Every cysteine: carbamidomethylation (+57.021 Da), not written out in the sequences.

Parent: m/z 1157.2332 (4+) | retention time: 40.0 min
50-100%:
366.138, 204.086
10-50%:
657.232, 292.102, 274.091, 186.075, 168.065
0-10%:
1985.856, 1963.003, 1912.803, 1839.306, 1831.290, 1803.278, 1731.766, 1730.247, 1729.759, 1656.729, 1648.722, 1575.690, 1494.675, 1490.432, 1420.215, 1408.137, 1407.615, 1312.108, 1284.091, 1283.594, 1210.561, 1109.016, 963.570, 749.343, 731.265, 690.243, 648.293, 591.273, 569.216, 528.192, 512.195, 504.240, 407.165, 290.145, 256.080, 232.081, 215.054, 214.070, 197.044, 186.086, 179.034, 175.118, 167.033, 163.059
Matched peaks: 175.12 = y1 +R; 290.15 = y2 +D; 504.24 = y4 +VD; 591.27 = y5 +S; 648.29 = y6 +G; 749.34 = y7 +T; 168.07 = HexNAc-2H2O; 186.08 = HexNAc-H2O; 204.09 = HexNAc; 274.09 = NeuAc-H2O; 292.10 = NeuAc; 366.14 = HexHexNAc; 512.20 = HexHexNAcFuc; 528.19 = Hex2HexNAc; 657.23 = HexHexNAcNeuAc; 1109.02 = Y0++; 1210.56 = Y1++; 1283.59 = Y1+Fuc++; 1312.11 = Y2++; 1284.09 = Y1+Fuc++ isotope
Candidate: SLGSGGSVSQLFSNFTGSVDDR carrying about 2409 Da of N-glycan of unsettled composition 0.90
Measured neutral mass: 4624.904 Da

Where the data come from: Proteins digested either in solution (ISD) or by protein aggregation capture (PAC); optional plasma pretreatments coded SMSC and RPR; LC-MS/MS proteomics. The protease used was trypsin. Ion dissociation was performed by HCD.